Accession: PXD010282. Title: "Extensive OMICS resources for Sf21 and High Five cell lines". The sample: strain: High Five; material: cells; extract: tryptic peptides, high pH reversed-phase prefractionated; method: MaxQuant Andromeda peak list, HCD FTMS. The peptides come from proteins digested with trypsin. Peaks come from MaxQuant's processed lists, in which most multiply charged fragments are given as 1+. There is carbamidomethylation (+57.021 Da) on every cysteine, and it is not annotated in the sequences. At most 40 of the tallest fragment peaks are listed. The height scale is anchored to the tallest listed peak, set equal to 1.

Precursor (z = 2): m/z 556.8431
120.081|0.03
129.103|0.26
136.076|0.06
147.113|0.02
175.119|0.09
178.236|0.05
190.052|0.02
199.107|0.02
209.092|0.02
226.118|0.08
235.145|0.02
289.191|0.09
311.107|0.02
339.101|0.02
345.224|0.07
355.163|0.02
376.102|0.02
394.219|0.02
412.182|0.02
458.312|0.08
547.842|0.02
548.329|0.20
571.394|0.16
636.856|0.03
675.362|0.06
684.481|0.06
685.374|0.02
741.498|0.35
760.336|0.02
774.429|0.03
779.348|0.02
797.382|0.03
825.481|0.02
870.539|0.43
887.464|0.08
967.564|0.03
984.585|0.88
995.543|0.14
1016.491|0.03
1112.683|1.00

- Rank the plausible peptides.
  KNEGLLLGIR [99%]

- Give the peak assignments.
  175.119 y1; 226.118 b2-NH3; 345.224 y3; 355.163 b3-NH3; 412.182 b4-NH3; 458.312 y4; 547.842 prec-H2O++; 548.329 prec-NH3++; 571.394 y5; 684.481 y6; 741.498 y7; 825.481 b8; 870.539 y8; 967.564 y9-NH3; 984.585 y9; 1112.683 prec

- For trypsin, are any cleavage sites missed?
  1 in total, after K1.

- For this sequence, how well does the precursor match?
  Expected m/z 556.8429; deviation +0.3 ppm.

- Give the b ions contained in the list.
  b8.

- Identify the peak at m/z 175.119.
  m/z 175.119 corresponds to y1, i.e. the last residue (R), charge 1+.